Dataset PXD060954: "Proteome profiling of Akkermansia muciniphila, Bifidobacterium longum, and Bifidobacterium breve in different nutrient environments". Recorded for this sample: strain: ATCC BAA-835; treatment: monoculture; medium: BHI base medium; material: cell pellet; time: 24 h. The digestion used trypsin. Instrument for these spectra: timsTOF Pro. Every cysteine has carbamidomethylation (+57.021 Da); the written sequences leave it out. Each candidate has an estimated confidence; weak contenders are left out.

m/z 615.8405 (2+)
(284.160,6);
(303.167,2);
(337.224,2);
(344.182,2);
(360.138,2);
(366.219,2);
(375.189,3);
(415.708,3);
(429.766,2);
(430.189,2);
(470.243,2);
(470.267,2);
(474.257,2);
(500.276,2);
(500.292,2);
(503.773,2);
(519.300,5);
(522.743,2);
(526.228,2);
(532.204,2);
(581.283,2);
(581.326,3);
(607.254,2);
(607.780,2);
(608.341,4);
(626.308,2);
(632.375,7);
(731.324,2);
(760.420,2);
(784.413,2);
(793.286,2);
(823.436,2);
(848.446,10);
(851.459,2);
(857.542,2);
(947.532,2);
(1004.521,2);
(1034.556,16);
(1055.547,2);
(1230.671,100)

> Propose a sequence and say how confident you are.
PVSVSELAGMLK
Confidence in the match: 0.99
Competing matches: none

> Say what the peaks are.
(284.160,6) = b3;
(303.167,2) = none;
(337.224,2) = none;
(344.182,2) = none;
(360.138,2) = none;
(366.219,2) = none;
(375.189,3) = none;
(415.708,3) = none;
(429.766,2) = none;
(430.189,2) = none;
(470.243,2) = none;
(470.267,2) = b5;
(474.257,2) = y9^2+;
(500.276,2) = none;
(500.292,2) = none;
(503.773,2) = none;
(519.300,5) = y5;
(522.743,2) = none;
(526.228,2) = none;
(532.204,2) = none;
(581.283,2) = b6-H2O;
(581.326,3) = none;
(607.254,2) = none;
(607.780,2) = none;
(608.341,4) = none;
(626.308,2) = none;
(632.375,7) = y6;
(731.324,2) = none;
(760.420,2) = none;
(784.413,2) = none;
(793.286,2) = none;
(823.436,2) = none;
(848.446,10) = y8;
(851.459,2) = none;
(857.542,2) = none;
(947.532,2) = y9;
(1004.521,2) = none;
(1034.556,16) = y10;
(1055.547,2) = none;
(1230.671,100) = parent

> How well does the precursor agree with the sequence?
The m/z should be 615.8418 in theory, so the error is -2.0 ppm.

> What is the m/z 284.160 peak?
m/z 284.160, ion b3, the first 3 residues (PVS), charge 1+.

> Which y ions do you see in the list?
y5, y6, y8, y9 and y10.